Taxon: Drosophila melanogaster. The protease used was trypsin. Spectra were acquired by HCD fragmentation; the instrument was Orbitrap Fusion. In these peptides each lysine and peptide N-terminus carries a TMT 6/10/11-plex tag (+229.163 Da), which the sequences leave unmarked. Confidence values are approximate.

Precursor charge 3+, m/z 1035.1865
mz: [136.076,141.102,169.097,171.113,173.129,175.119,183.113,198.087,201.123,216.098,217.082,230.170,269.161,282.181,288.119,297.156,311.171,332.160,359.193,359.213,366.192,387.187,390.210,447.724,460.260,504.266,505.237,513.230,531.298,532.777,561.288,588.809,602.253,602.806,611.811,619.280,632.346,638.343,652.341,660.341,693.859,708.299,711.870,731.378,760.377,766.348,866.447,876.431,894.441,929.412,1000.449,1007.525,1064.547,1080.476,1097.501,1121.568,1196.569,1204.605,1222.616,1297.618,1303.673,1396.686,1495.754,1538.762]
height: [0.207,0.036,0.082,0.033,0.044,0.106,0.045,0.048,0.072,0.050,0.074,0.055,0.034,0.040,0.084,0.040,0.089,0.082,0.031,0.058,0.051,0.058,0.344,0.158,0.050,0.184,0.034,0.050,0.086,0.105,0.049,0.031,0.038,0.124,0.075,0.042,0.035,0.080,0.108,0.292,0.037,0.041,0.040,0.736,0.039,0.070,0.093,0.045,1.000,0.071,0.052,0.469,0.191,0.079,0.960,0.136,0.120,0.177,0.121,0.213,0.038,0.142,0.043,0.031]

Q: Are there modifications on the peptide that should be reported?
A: No, none to report.

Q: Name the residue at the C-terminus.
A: R = arginine.

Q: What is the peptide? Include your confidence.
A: {"ETAEAYLGGTVTDAVVTVPAYFNDSQR": "99%"}

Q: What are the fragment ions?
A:
- y1, 175.119
- y3, 390.210
- y4, 505.237
- y5, 619.280
- y6, 766.348
- y7, 929.412
- y8, 1000.449
- y9, 1097.501
- y10, 1196.569
- y11, 1297.618
- y12, 1396.686
- y13, 1495.754
- b1, 359.213
- b2, 460.260
- b3, 531.298
- b4, 660.341
- b5, 731.378
- b6, 894.441
- b7, 1007.525
- b8, 1064.547
- b9, 1121.568
- b10, 1222.616
- y5-NH3, 602.253
- y9-NH3, 1080.476
- b6-H2O, 876.431
- b10-H2O, 1204.605
- b11-H2O, 1303.673
- a4, 632.346
- a6, 866.447
- PA-CO internal, 141.102
- PA internal, 169.097
- LG internal, 171.113
- TV-CO internal, 173.129
- TV-H2O internal, 183.113
- SQ-H2O internal, 198.087
- TV internal, 201.123
- SQ internal, 216.098
- TD internal, 217.082
- TDA internal, 288.119
- PAY internal, 332.160
- GTVT internal, 359.193
- VTDA internal, 387.187
- PAYFND internal, 708.299
- immonium Y, 136.076
- intact tag, 230.170